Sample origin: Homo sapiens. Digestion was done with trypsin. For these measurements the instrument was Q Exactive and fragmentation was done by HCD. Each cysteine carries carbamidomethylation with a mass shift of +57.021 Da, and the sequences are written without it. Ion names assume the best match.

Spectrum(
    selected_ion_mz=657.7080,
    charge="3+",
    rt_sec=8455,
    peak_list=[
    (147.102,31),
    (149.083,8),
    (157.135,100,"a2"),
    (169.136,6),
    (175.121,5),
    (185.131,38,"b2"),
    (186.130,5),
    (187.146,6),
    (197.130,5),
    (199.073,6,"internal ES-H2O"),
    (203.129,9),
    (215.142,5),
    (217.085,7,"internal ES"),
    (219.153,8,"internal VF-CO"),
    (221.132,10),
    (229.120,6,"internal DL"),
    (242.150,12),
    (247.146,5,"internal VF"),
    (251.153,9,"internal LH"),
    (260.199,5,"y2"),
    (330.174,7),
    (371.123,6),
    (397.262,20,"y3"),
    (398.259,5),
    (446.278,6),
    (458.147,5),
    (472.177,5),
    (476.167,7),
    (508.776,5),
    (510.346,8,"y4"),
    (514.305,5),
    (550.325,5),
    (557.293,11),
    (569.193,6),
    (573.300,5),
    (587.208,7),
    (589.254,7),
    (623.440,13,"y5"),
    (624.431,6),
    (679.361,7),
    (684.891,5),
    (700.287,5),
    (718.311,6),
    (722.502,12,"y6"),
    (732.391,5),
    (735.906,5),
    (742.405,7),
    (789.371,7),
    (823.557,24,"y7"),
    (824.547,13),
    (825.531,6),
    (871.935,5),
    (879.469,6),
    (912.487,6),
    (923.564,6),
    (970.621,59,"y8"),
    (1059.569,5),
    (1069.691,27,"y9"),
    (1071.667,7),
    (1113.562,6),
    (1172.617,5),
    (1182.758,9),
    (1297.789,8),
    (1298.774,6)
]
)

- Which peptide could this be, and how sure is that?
  1) AIESGDTDLVFTVLLHLK - 99%

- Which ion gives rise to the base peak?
  That peak, m/z 157.135, is a2: the first 2 residues (AI), charge 1+, minus CO.

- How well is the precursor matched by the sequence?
  The m/z should be 657.6981 in theory, so the error is +15.1 ppm.

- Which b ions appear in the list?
  b2.

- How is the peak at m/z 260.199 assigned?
  mz=260.199; ion=y2; description=the last 2 residues (LK), charge 1+